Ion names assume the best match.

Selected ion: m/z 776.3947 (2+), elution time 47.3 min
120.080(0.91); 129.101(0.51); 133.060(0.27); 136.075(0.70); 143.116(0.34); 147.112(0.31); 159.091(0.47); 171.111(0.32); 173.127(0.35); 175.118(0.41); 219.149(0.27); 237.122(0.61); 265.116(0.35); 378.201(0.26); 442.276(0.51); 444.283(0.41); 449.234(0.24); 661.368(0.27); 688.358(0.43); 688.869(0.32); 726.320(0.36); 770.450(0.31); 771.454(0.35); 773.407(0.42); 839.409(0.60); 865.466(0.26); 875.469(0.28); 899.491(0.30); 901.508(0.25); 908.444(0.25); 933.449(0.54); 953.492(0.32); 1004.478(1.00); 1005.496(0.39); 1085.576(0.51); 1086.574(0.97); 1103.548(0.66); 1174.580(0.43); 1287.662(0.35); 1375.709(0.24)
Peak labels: y1 +R at 175.118, y7 at 773.407, y8 +C[+57.0215] at 933.449, y9 +A at 1004.478, y10 +V at 1103.548, y11 +A at 1174.580, y12 +L at 1287.662, b2 +TY at 265.116, b3 +L at 378.201, b4 +A at 449.234, a2 at 237.122, imm Y at 136.075
Leading candidate: TYLAVAC[+57.0215]AVDALER
Confidence in the match: high, 99%
Mods: carbamidomethylation on C7 | Calculated monoisotopic mass: 1550.7763 Da | Error: -0.9 ppm | Matched intensity: 35% | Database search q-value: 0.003

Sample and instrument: Digestion enzyme: trypsin. How were the spectra acquired? On LTQ Orbitrap Elite, using HCD.